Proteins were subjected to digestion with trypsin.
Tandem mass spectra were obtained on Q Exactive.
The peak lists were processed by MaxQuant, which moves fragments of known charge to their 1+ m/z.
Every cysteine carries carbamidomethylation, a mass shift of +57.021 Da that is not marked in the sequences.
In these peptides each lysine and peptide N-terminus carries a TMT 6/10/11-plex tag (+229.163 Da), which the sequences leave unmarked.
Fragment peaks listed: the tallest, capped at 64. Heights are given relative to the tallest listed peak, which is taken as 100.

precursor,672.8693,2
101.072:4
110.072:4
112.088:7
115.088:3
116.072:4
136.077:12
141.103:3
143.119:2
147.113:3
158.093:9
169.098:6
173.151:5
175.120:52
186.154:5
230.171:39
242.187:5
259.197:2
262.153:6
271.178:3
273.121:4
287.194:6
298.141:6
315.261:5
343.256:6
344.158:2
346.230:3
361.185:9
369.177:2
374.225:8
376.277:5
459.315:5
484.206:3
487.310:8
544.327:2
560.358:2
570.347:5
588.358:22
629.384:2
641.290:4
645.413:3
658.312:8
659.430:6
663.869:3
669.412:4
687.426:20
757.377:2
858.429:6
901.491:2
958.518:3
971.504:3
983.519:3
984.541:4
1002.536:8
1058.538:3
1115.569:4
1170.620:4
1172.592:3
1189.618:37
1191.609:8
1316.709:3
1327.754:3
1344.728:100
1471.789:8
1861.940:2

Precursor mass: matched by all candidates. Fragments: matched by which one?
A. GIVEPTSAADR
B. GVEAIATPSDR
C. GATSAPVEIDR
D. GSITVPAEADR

(D)
A count of matched b and y ions gives 6 for A, 4 for B, 4 for C and 14 for D.

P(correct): 99%
Fragment matches: 175.120 = y_1 +R, 361.185 = y_3 +AD, 658.312 = y_6 +PAE, 757.377 = y_7 +V, 858.429 = y_8 +T, 971.504 = y_9 +I, 1058.538 = y_10 +S, 287.194 = b_1 +G, 374.225 = b_2 +S, 487.310 = b_3 +I, 588.358 = b_4 +T, 687.426 = b_5 +V, 984.541 = b_8 +PAE, 1170.620 = b_10 +AD, 158.093 = y_1-17, 273.121 = y_2-17, 344.158 = y_3-17, 641.290 = y_6-17, 570.347 = b_4-18, 669.412 = b_5-18, 259.197 = a_1, 346.230 = a_2, 459.315 = a_3, 560.358 = a_4, 659.430 = a_5, 663.869 = prec-18^2, 1344.728 = prec, 298.141 = int. PAE, 369.177 = int. PAEA, 484.206 = int. PAEAD, 112.088 = imm(R-17), 230.171 = intact tag